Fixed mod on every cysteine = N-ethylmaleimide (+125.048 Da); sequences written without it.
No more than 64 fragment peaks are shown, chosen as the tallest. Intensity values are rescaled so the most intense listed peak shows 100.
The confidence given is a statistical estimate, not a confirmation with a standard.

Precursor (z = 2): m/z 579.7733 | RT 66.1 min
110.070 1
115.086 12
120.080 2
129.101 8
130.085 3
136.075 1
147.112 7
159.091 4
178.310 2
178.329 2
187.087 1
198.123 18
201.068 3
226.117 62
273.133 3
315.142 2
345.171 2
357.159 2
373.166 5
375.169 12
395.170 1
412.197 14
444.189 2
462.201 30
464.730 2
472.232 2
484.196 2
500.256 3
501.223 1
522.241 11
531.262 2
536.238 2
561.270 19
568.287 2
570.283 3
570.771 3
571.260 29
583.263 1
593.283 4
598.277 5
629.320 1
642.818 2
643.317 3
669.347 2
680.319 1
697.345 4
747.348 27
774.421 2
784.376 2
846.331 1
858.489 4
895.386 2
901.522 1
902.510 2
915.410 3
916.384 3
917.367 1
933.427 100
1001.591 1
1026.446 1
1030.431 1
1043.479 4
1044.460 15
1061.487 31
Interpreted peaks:
147.112 → y1+
375.169 → y2+
462.201 → y3+
561.270 → y4+
747.348 → y5+
933.427 → y6+
1061.487 → y7+
226.117 → b2+
412.197 → b3+
598.277 → b4+
697.345 → b5+
784.376 → b6+
129.101 → y1-H2O+
130.085 → y1-NH3+
357.159 → y2-H2O+
444.189 → y3-H2O+
915.410 → y6-H2O+
1043.479 → y7-H2O+
1044.460 → y7-NH3+
522.241 → y7-H2O++
395.170 → b3-NH3+
680.319 → b5-NH3+
198.123 → a2+
570.283 → a4+
669.347 → a5+
570.771 → prec-H2O++
571.260 → prec-NH3++
315.142 → internal QW
345.171 → internal WW-CO
373.166 → internal WW
472.232 → internal WWV
501.223 → internal QWW
159.091 → imm. W
Rank 1: PQWWVSCK, probability 0.99
PTMs: only the fixed ones
Formula: C55H75N13O13S
Monoisotopic mass: 1157.5328 Da
Explained intensity: 86%
Cleavages seen: 7 of 7
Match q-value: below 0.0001
Measured neutral mass: 1157.532 Da
Residues whose order the peaks leave open: none

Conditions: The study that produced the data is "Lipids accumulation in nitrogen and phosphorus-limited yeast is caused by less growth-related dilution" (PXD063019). The study covers Yarrowia lipolytica and Rhodotorula toruloides. Sample conditions: strain: IFO0880; material: cells; method: label-free data-dependent acquisition, Orbitrap Fusion Lumos. Protease: trypsin. How were the ions fragmented? By HCD.